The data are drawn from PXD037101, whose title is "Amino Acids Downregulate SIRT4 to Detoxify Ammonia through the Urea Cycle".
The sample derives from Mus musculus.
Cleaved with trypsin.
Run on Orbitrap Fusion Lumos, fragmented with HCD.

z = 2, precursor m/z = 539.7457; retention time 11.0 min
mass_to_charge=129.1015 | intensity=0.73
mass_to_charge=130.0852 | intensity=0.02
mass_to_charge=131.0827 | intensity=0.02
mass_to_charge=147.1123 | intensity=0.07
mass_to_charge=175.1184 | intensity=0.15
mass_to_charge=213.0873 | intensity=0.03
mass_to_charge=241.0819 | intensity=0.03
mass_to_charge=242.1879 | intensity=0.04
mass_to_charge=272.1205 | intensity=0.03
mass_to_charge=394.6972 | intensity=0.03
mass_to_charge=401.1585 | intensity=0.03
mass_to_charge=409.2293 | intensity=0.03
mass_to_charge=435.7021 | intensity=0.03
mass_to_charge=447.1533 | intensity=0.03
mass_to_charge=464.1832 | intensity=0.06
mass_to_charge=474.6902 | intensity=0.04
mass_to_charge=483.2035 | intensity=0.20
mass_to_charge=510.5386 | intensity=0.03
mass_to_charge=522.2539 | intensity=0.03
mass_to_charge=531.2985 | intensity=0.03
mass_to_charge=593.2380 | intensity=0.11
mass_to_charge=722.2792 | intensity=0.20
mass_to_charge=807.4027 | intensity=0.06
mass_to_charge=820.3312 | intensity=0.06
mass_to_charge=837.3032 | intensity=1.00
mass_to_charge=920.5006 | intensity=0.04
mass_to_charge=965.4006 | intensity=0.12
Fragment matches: 175.12: y1 +R | 464.18: y3 +C[Carbamidomethyl]E | 593.24: y4 +E | 722.28: y5 +E | 837.30: y6 +D | 965.40: y7 +K | 483.20: y7++ | 242.19: b2 +LK | 474.69: y7-NH3++
Match: LKDEEC[Carbamidomethyl]ER
Estimated probability: 99%
PTMs: carbamidomethylation on C6; Chemical formula: C42H71N13O18S; Monoisotopic mass: 1077.4761 Da; Matched intensity: 59%; Measured neutral mass: 1077.477 Da